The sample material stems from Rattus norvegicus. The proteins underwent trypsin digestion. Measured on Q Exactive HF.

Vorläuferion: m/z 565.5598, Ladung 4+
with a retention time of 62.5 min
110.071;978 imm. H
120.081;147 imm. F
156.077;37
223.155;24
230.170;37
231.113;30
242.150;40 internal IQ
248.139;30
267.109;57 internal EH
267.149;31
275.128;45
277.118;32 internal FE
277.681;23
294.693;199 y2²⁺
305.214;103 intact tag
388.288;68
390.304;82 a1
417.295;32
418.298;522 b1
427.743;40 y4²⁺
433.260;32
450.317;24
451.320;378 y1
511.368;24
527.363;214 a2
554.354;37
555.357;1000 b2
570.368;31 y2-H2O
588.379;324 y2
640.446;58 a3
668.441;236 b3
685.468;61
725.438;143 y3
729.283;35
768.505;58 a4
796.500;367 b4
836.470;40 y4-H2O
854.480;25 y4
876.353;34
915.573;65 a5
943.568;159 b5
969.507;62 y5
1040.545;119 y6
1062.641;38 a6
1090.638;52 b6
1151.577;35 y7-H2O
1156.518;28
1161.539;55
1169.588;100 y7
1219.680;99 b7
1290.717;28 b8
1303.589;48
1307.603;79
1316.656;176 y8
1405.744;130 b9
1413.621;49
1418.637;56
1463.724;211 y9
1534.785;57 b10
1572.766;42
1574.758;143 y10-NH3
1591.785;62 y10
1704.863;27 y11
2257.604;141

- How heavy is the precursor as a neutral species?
  Computed: 2258.210 Da. Method: (m/z − 1.00728) × 4.

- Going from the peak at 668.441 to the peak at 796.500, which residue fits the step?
  With a residue mass of 128.059, glutamine (Q) matches the gap of 128.059.

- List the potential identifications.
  {"[TMTpro]-LHIQFFEADEHHK[TMTpro]": "99%"}

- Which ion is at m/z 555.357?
  Assignment for m/z 555.357: b2, i.e. the first 2 residues (LH), charge 1+.

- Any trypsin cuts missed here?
  None were missed.

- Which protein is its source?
  Protein phosphatase 1 regulatory subunit 21 (Ppp1r21, F1LYZ8), residues 122 to 134.

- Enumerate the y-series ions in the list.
  y1, y2, y3, y4, y5, y6, y7, y8, y9, y10 and y11.